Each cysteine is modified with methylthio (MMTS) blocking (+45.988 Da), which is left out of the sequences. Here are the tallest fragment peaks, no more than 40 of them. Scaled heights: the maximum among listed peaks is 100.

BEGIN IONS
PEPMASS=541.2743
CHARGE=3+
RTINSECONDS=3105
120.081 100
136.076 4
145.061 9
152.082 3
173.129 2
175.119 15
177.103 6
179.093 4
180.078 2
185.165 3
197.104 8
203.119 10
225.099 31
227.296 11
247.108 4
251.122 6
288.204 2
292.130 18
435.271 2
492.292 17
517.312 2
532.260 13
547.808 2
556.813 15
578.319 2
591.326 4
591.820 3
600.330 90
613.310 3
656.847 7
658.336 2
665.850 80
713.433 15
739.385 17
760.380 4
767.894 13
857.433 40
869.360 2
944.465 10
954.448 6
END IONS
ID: SGFMSENRPVQTLR (99%)
Modifications: none | Share of listed intensity explained: 70% | Neutral mass: 1620.801 Da | Termini: one end was not made by the enzyme
Explained peaks: F immonium at 120.081; y10^2 at 600.330; y11^2 at 665.850; b3 at 292.130; y8^2 at 492.292; y12^2 at 739.385; y6 at 713.433; y9^2 at 556.813; y1 at 175.119; y13^2 at 767.894; b2 at 145.061; y11-H2O^2 at 656.847; y10-H2O^2 at 591.326; y10-NH3^2 at 591.820; y9-H2O^2 at 547.808; y7^2 at 435.271; y4 at 517.312; y2 at 288.204

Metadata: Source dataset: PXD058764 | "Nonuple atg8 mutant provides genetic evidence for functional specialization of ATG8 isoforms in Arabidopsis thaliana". Derived from Arabidopsis thaliana. The study tests whether the nine ATG8 isoforms of Arabidopsis thaliana have specialised functions, using a nonuple atg8 mutant complemented with single isoforms. Proximity labelling proteomics (TurboID fused to ATG8A or ATG8H, with TurboID alone as control) in seedlings under nitrogen starvation or control medium identifies isoform-specific interactors. Experimental condition: strain: Col-0; material: seedlings, 7-day-old; extract: streptavidin pull-down of biotinylated proteins, on-bead trypsin digest. Protein digestion was performed with trypsin. How were the spectra acquired? On Orbitrap Exploris 480, using HCD.